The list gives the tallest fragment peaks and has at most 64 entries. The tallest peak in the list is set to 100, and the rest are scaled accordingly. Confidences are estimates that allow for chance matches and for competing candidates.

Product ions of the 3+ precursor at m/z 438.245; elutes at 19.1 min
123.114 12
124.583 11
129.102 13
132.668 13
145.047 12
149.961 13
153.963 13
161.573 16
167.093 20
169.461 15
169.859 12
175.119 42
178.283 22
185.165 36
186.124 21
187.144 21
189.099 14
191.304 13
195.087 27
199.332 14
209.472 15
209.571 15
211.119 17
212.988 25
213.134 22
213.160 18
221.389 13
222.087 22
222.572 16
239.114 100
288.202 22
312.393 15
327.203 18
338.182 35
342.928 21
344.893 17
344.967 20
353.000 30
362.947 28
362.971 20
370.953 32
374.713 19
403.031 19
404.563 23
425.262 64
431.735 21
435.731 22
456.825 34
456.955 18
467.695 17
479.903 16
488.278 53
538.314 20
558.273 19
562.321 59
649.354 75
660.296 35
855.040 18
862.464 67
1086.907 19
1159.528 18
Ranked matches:
1) THVINVSHHLR - 0.99
Modifications: none; Elemental formula: C57H93N21O15; Share of listed intensity explained: 47%; Cleavages seen: 10 of 10; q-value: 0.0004; From protein: Methionine synthase (metH, P13009); Observed mass: 1311.713 Da
Labelled peaks: 175.119 is y1 +R; 288.202 is y2 +L; 425.262 is y3 +H; 213.134 is y3++; 562.321 is y4 +H; 649.354 is y5 +S; 374.713 is y6++ +V; 862.464 is y7 +N; 431.735 is y7++; 488.278 is y8++ +I; 404.563 is y10+++ +HV; 239.114 is b2 +TH; 338.182 is b3 +V; 435.731 is b8-H2O++; 211.119 is a2; 185.165 is internal-VI-CO; 213.160 is internal-VI; 327.203 is internal-VIN

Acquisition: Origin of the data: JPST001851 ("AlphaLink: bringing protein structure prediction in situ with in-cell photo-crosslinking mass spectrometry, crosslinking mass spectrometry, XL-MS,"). The sample was sourced from Escherichia coli. Recorded for this sample: run type: fraction series; strain: K12; material: cells; treatment: photo-leucine labelling and in-cell UV crosslinking; dose: 0.75 mM photo-leucine; time: 22 h growth; medium: M9 minimal medium with 0.2% glucose; extract: membrane fraction, crosslinked peptides enriched by SCX and SEC; fraction: SCX20_SEC10. Enzyme: trypsin. For these measurements the instrument was Orbitrap Fusion Lumos.